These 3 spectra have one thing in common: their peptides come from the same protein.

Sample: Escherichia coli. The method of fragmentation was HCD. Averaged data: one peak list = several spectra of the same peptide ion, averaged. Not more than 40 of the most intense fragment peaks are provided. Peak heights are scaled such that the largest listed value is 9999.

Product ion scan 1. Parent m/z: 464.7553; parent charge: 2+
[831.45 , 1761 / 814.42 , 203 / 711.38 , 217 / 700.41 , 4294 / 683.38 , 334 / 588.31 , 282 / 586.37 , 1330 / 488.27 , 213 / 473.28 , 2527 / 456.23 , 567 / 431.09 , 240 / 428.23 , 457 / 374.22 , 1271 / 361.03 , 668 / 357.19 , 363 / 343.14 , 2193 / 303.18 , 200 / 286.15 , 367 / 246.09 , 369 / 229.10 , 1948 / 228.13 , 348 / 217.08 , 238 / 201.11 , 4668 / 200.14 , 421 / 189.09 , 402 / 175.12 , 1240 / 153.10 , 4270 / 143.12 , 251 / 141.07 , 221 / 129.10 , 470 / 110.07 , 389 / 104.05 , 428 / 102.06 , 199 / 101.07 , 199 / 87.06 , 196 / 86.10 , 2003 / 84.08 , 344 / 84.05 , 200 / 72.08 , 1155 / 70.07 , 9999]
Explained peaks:
y1	175.12
y2	303.18
y3	374.22
y4	473.28
y5	586.37
y6	700.41
y7	831.45
b2	229.10
b3	343.14
y2-NH3	286.15
y3-NH3	357.19
y6-NH3	683.38
y7-NH3	814.42
a2	201.11
int(NI-CO)	200.14
int(NI)	228.13
int(MN)	246.09
imm P	70.07
imm V	72.08
imm Q-NH3	84.05
imm L/I	86.10
imm N	87.06
imm Q	101.07
imm M	104.05
Candidate: PMNIVAQR
P(correct): 0.99

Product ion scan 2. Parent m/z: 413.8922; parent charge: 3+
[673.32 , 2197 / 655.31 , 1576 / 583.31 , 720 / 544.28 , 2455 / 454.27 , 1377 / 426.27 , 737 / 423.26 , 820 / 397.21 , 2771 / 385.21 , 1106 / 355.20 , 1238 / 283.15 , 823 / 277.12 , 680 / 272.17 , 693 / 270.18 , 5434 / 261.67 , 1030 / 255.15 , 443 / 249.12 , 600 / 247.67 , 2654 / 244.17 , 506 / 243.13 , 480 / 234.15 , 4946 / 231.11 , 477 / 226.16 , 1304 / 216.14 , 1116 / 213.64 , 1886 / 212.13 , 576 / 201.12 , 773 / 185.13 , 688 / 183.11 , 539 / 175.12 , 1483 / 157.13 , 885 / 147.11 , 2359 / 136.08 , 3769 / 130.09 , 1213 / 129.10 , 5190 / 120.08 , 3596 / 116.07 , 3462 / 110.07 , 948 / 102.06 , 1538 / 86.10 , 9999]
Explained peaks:
y1	147.11
y2	234.15
y3	397.21
y4	544.28
y5	673.32
b2	226.16
b3	355.20
b4	454.27
y1-H2O	129.10
y1-NH3	130.09
y2-H2O	216.14
y5-H2O	655.31
a4	426.27
int(IE)	243.13
int(EF-CO)	249.12
int(EF)	277.12
imm L/I	86.10
imm E	102.06
imm F	120.08
imm Y	136.08
Candidate: PKEVIEFYSK
P(correct): 0.99

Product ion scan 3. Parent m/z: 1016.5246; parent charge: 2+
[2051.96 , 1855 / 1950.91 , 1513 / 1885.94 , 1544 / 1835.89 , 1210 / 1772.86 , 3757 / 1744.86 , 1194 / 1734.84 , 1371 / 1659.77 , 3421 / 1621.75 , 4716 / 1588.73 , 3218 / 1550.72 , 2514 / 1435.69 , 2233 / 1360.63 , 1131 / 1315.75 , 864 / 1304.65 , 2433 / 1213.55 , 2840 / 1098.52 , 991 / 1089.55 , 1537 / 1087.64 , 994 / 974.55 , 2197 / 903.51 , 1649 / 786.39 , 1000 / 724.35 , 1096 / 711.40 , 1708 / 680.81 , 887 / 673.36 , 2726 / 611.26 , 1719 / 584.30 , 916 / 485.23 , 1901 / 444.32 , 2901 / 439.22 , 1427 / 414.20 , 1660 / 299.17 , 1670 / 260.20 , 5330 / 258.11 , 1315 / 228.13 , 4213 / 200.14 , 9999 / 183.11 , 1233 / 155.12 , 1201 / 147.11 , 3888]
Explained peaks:
y1	147.11
y2	260.20
y4	444.32
y12++	711.40
y16++	903.51
b4	439.22
b6	611.26
b7	724.35
b10	1098.52
b11	1213.55
b12	1360.63
b12++	680.81
b14	1588.73
b15	1659.77
b16	1772.86
b17	1885.94
a16	1744.86
Candidate: Q(pyro)DVLGDLMSRN(deam)FIDAIIK
P(correct): 0.99

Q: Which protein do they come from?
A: Trigger factor (tig, P0A850).

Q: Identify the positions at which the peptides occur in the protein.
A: PMNIVAQR (50-57), QDVLGDLMSRNFIDAIIK (64-81), PKEVIEFYSK (381-390).

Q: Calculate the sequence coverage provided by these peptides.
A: 36 of 432 amino acid residues (8%).